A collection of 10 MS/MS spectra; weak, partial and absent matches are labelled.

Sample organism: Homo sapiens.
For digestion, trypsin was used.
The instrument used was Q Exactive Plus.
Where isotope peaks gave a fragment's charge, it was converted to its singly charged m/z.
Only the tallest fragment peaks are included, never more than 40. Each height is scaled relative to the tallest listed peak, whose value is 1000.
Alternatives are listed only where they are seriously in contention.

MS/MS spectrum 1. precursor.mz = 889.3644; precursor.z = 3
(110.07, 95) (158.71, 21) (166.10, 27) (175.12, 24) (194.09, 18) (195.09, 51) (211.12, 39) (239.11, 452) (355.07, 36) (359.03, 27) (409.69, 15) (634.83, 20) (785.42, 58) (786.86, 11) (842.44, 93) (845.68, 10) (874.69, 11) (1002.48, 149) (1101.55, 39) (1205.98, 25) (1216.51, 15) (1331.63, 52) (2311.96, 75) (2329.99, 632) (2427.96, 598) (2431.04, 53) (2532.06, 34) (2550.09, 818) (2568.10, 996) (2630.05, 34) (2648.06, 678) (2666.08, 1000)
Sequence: HTPNTSDNEGS(+79.97)DTEVC(+57.02)GPNSPSKR
Probability: 70%
Could also be: HTPNTS(+79.97)DNEGSDTEVC(+57.02)GPNSPSKR, 5%
The site of the modification is ambiguous.
Measured neutral mass: 2665.071 Da
Interpreted peaks (top candidate): 110.07 imm(H), 175.12 y1, 211.12 a2, 239.11 b2, 785.42 y7, 786.86 y15-H3PO4^2+, 842.44 y8, 1002.48 y9, 1101.55 y10, 1205.98 y22-NH3^2+, 1331.63 y12, 2329.99 y22-H3PO4, 2427.96 y22, 2431.04 y23-H3PO4, 2666.08 precursor

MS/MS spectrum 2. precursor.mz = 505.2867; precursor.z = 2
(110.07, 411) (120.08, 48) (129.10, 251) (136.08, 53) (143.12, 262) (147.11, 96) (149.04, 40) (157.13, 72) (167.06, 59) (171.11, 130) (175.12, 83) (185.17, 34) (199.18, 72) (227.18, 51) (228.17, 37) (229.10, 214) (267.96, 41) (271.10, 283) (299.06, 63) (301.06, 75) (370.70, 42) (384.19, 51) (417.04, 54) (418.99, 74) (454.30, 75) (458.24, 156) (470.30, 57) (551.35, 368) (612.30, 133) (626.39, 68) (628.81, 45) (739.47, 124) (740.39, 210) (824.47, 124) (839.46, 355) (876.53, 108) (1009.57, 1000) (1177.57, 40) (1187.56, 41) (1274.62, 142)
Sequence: GIVKDIIHD
Probability: 99%
Could also be: none
Measured neutral mass: 1008.559 Da
Interpreted peaks: 110.07 imm(H), 143.12 a2, 171.11 b2, 271.10 y2, 370.70 y6^2+, 384.19 y3, 470.30 internal-KDII, 612.30 y5, 626.39 b6, 739.47 b7, 740.39 y6, 839.46 y7, 876.53 b8, 1009.57 precursor

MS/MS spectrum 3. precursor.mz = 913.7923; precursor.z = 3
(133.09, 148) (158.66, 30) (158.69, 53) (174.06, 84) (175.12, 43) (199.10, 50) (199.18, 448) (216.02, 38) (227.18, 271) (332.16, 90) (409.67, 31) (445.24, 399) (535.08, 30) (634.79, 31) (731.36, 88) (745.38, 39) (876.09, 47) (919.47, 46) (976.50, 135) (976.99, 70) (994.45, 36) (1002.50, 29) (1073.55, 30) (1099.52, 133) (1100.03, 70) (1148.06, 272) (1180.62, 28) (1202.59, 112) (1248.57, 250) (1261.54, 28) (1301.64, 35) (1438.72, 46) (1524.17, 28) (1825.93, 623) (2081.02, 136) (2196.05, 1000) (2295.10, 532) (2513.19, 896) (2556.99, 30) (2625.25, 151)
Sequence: ILW(+31.99)VDENNLTAHVEAGITGQELER
Probability: 90%
Could also be: none
Measured neutral mass: 2738.355 Da
Interpreted peaks: 175.12 y1, 199.18 a2, 227.18 b2, 332.16 internal-LW(+31.99), 445.24 b3, 731.36 y6, 919.47 y17^2+, 976.50 y18^2+, 1002.50 y9, 1073.55 y10, 1148.06 y21^2+, 1202.59 y11, 1248.57 y22-NH3^2+, 1301.64 b11, 1438.72 b12, 2081.02 y19, 2196.05 y20, 2295.10 y21, 2513.19 y22

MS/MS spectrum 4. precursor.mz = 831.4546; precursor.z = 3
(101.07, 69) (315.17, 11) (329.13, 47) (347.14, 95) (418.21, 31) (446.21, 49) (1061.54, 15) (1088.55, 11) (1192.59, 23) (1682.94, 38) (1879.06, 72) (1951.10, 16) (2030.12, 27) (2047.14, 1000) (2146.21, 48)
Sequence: MSQVPAPVPLMSLR(+14.02)TAPAANLASR
Probability: 30%
Could also be: none
Measured neutral mass: 2491.342 Da
Interpreted peaks: 101.07 imm(Q), 315.17 internal-SQV, 329.13 b3-H2O, 347.14 b3, 418.21 a4, 446.21 b4, 1682.94 y16, 1879.06 y18, 2030.12 y20-NH3, 2047.14 y20, 2146.21 y21

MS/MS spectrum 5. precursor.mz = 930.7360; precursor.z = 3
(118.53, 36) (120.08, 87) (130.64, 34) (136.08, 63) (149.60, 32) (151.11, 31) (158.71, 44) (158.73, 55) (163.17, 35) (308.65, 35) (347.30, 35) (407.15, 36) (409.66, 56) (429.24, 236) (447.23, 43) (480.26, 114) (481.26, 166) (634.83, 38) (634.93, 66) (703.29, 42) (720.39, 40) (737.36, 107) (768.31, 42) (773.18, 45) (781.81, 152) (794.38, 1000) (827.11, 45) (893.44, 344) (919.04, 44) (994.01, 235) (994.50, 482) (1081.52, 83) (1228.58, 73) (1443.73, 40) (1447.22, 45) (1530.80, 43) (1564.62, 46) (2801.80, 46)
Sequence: ESGYC(+57.02)TGHEPDSLEFSTVGGW(+31.99)VSTR
Probability: 35%
Could also be: none
Measured neutral mass: 2789.186 Da
Interpreted peaks: 120.08 imm(F), 136.08 imm(Y), 447.23 y8^2+, 737.36 y6, 781.81 b14^2+, 794.38 y7, 893.44 y8, 994.50 y9, 1081.52 y10, 1228.58 y11

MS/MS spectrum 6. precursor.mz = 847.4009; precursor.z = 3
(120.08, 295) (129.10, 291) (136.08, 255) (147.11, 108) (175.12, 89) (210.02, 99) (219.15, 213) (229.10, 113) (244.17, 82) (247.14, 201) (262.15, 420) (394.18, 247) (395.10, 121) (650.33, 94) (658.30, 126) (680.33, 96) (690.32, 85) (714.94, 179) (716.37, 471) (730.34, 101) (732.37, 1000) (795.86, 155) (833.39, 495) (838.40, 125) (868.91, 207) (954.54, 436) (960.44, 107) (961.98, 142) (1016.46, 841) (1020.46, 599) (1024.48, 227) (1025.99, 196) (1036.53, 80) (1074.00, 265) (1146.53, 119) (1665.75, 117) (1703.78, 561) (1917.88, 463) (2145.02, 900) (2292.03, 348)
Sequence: VFM(+15.99)LNDVLMC(+57.02)ATVSSRPSHDSR picked at isotope +2
Probability: 90%
Could also be: none
Measured neutral mass: 2539.181 Da (M+2 peak)
Interpreted peaks: 120.08 imm(F), 175.12 y1, 219.15 a2, 247.14 b2, 262.15 y2, 394.18 b3, 650.33 y12^2+, 730.34 y13^2+, 795.86 y14^2+, 1016.46 y18^2+, 1146.53 y20^2+, 1703.78 y15, 1917.88 y17, 2145.02 y19, 2292.03 y20

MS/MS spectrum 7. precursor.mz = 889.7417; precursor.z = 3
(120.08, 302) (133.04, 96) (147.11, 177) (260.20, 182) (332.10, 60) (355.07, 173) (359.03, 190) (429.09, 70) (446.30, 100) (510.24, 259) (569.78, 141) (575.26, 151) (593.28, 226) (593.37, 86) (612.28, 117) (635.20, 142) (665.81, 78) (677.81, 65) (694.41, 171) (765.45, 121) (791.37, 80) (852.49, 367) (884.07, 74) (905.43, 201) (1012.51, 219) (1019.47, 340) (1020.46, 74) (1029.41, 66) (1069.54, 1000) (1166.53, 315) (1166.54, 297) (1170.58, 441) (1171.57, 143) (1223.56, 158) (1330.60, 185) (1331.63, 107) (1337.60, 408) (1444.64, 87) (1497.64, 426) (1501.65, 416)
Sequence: unassigned
Measured neutral mass: 2666.203 Da

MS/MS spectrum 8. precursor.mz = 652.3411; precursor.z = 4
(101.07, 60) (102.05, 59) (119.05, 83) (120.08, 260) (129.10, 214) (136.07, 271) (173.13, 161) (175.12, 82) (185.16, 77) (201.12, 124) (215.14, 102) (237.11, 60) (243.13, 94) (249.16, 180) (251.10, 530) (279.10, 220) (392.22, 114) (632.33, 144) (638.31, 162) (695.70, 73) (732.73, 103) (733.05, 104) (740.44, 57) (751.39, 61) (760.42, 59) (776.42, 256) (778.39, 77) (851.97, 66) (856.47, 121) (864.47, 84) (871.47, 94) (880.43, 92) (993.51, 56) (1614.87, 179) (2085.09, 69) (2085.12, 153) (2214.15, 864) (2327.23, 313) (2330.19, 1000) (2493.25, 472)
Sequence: DYIEEEVIDEKGNVVLKGELSAR picked at isotope +1
Probability: 90%
Could also be: none
Measured neutral mass: 2605.335 Da (M+1 peak)
Interpreted peaks: 102.05 imm(E), 136.07 imm(Y), 173.13 internal-LS-CO, 175.12 y1, 201.12 internal-LS, 215.14 internal-IE-CO, 243.13 internal-IE, 251.10 a2, 279.10 b2, 632.33 y6, 695.70 y19^3+, 760.42 y7, 776.42 y21^3+, 856.47 y8-NH3, 864.47 y16^2+, 1614.87 y15, 2085.12 y19, 2214.15 y20, 2327.23 y21

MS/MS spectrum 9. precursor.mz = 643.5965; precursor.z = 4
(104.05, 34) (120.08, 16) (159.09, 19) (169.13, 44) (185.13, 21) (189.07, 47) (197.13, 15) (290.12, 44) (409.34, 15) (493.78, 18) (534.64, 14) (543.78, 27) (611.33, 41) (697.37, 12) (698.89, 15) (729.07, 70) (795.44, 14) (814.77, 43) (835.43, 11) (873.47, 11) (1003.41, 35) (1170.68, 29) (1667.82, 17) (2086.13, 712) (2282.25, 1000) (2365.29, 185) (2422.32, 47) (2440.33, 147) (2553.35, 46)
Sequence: no peptide assigned
Measured neutral mass: 2570.357 Da

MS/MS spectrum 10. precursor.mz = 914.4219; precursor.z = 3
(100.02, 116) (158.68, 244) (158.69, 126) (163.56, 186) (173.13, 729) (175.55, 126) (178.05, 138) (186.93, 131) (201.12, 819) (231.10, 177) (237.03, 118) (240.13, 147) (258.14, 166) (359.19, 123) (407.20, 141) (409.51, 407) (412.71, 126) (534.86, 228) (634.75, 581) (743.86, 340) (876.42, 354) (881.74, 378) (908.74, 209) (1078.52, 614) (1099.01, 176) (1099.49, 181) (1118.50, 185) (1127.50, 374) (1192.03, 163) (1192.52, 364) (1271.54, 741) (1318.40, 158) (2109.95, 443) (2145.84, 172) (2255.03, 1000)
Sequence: VTGTEGSSSTLVDYTSTSSTGGS(+79.97)PVRK
Probability: 25%
Could also be: VTGTEGSSSTLVDYTSTSS(+79.97)TGGSPVRK, 5%; VTGTEGSSSTLVDYTSTSST(+79.97)GGSPVRK, 5%; VTGTEGSSSTLVDYTSTS(+79.97)STGGSPVRK, 5%
The site of the modification is ambiguous.
Measured neutral mass: 2740.244 Da
Interpreted peaks (top candidate): 173.13 a2, 201.12 b2, 240.13 b3-H2O, 258.14 b3, 359.19 b4, 908.74 precursor-NH3^3+, 1078.52 y22-H3PO4^2+, 1099.01 y21^2+, 1118.50 y22-H2O^2+, 1127.50 y22^2+, 1192.03 y23^2+, 1192.52 y23^2+ isotope, 2109.95 y20